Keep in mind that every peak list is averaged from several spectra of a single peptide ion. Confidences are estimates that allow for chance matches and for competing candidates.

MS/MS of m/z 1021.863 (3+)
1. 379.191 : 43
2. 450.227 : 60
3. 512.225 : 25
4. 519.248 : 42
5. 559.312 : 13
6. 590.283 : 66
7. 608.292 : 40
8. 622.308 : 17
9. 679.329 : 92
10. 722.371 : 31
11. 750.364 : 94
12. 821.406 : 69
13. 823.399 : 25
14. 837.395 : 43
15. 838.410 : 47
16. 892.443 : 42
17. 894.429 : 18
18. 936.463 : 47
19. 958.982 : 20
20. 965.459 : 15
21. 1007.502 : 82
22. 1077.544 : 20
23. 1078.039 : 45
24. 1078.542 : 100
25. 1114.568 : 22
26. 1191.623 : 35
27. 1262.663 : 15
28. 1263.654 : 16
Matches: {"QPVAASAAAAAPAAPVADEAAALAAVDYEALAR": "90%"}
Modifications: none
Calculated monoisotopic mass: 3062.5673 Da
Stretches of unproven order: Q1-A11, P12-A13, A14-A21, E29-R33
Peak assignments: 1078.542 y10, 750.364 b9-NH3, 679.329 b8-NH3, 1007.502 y9, 821.406 b10-NH3, 450.227 b5-NH3, 936.463 y8, 1078.039 y22++, 379.191 b4-NH3, 837.395 y7, 892.443 b11-NH3, 608.292 b7-NH3, 1191.623 y11, 722.371 y6, 512.225 internal PVADE, 1077.544 b13, 1263.654 y12 iso1, 1262.663 y12, 559.312 y5

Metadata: organism=Zea mays. The technique used to fragment the peptides was CID.